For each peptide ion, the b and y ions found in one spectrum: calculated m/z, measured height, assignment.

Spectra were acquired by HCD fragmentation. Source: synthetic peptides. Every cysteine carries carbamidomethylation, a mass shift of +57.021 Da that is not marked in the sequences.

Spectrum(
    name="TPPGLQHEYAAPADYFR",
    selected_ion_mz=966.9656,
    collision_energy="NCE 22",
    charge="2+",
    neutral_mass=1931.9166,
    peaks=[(175.119, 5, "y1"), (199.108, 13, "b2"), (296.160, 2, "b3"), (322.187, 2, "y2"), (353.182, 2, "b4"), (466.266, 8, "b5"), (485.251, 31, "y3"), (594.325, 14, "b6"), (600.278, 2, "y4"), (670.307, 2, "y11++"), (731.383, 7, "b7"), (734.336, 2, "y12++"), (768.367, 34, "y6"), (790.878, 2, "y13++"), (819.389, 1, "y14++"), (839.405, 14, "y7"), (860.426, 12, "b8"), (867.915, 100, "y15++"), (910.442, 11, "y8"), (916.442, 39, "y16++"), (1023.489, 7, "b9"), (1073.505, 13, "y9"), (1094.526, 8, "b10"), (1165.564, 18, "b11"), (1202.548, 8, "y10"), (1339.607, 12, "y11"), (1448.680, 9, "b14"), (1467.665, 5, "y12"), (1734.823, 11, "y15")]
)

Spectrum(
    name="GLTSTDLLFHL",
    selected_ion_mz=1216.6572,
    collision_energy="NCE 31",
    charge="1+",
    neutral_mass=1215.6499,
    peaks=[(269.161, 100, "y2"), (416.229, 61, "y3"), (529.313, 29, "y4"), (575.267, 22, "b6"), (642.397, 24, "y5"), (688.351, 45, "b7"), (801.435, 25, "b8"), (948.504, 22, "b9"), (1046.552, 10, "y9"), (1085.563, 42, "b10")]
)

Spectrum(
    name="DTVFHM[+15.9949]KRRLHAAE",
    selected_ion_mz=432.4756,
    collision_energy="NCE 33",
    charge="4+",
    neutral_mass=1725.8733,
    peaks=[(148.060, 100, "y1"), (217.082, 43, "b2"), (219.098, 15, "y2"), (422.228, 33, "y10+++"), (471.251, 36, "y11+++"), (479.923, 9, "b11+++"), (490.791, 8, "y8++"), (503.602, 7, "b12+++"), (504.273, 20, "y12+++"), (564.309, 10, "y9++"), (632.838, 92, "y10++"), (706.372, 42, "y11++"), (719.380, 8, "b11++")]
)

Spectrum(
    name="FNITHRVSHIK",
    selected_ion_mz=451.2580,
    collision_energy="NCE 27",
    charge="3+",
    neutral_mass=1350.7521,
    peaks=[(147.113, 14, "y1"), (260.197, 9, "y2"), (262.119, 33, "b2"), (370.232, 3, "y6++"), (375.203, 2, "b3"), (385.209, 2, "b6++"), (397.256, 1, "y3"), (434.743, 1, "b7++"), (438.762, 13, "y7++"), (476.250, 1, "b4"), (478.259, 1, "b8++"), (484.288, 3, "y4"), (489.286, 57, "y8++"), (545.828, 95, "y9++"), (583.356, 2, "y5"), (602.849, 100, "y10++"), (739.457, 1, "y6"), (769.410, 1, "b6"), (876.516, 2, "y7"), (955.511, 1, "b8"), (977.564, 3, "y8"), (1092.570, 1, "b9")]
)

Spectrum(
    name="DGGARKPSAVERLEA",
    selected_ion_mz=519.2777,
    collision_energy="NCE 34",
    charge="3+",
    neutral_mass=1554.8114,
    peaks=[(173.056, 41, "b2"), (219.098, 3, "y2"), (230.077, 23, "b3"), (293.159, 2, "b6++"), (301.114, 5, "b4"), (332.182, 3, "y3"), (341.685, 13, "b7++"), (358.701, 8, "y6++"), (385.201, 11, "b8++"), (420.720, 10, "b9++"), (457.215, 6, "b5"), (486.261, 28, "y9++"), (488.283, 24, "y4"), (534.775, 2, "b11++"), (550.309, 6, "y10++"), (585.310, 57, "b6"), (612.826, 8, "b12++"), (617.325, 98, "y5"), (628.359, 17, "y11++"), (663.878, 21, "y12++"), (692.389, 72, "y13++"), (716.394, 100, "y6"), (720.900, 38, "y14++"), (733.889, 14, "b14++"), (787.431, 58, "y7"), (840.432, 8, "b9"), (874.463, 42, "y8"), (971.516, 16, "y9")]
)

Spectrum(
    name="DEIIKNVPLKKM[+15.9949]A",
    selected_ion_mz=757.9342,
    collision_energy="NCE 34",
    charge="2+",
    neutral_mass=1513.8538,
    peaks=[(237.090, 17, "y2"), (245.077, 100, "b2"), (358.161, 78, "b3"), (365.185, 27, "y3"), (471.245, 13, "b4"), (493.280, 12, "y4"), (522.815, 10, "y9++"), (579.357, 6, "y10++"), (635.899, 3, "y11++"), (639.893, 4, "b11++"), (703.417, 48, "y6"), (713.383, 19, "b6"), (802.486, 7, "y7"), (812.451, 16, "b7"), (916.528, 13, "y8"), (1022.588, 4, "b9"), (1044.623, 12, "y9"), (1157.708, 5, "y10")]
)

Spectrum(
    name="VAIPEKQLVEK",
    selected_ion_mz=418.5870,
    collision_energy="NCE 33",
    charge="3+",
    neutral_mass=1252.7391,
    peaks=[(147.113, 17, "y1"), (171.113, 27, "b2"), (276.155, 15, "y2"), (284.197, 1, "b3"), (372.734, 3, "y6++"), (375.224, 8, "y3"), (437.256, 3, "y7++"), (485.782, 100, "y8++"), (488.308, 10, "y4"), (542.324, 3, "y9++"), (616.366, 11, "y5"), (744.461, 33, "y6"), (873.504, 27, "y7"), (970.557, 30, "y8")]
)

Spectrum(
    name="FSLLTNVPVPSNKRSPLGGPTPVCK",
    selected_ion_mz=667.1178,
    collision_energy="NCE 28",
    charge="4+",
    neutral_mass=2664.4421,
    peaks=[(147.113, 5, "y1"), (235.108, 29, "b2"), (307.143, 5, "y2"), (348.192, 19, "b3"), (503.265, 6, "y4"), (562.324, 2, "b5"), (565.638, 32, "y16+++"), (631.012, 45, "y18+++"), (664.035, 16, "y19+++"), (676.366, 4, "b6"), (701.365, 3, "y6"), (702.049, 14, "y20+++"), (735.732, 86, "y21+++"), (758.387, 5, "y7"), (773.427, 55, "y22+++"), (775.435, 11, "b7"), (811.121, 28, "y23+++"), (815.408, 3, "y8"), (840.132, 17, "y24+++"), (840.453, 28, "b24+++"), (847.954, 57, "y16++"), (897.488, 6, "y17++"), (946.015, 100, "y18++"), (995.549, 7, "y19++"), (1052.570, 7, "y20++"), (1103.094, 4, "y21++")]
)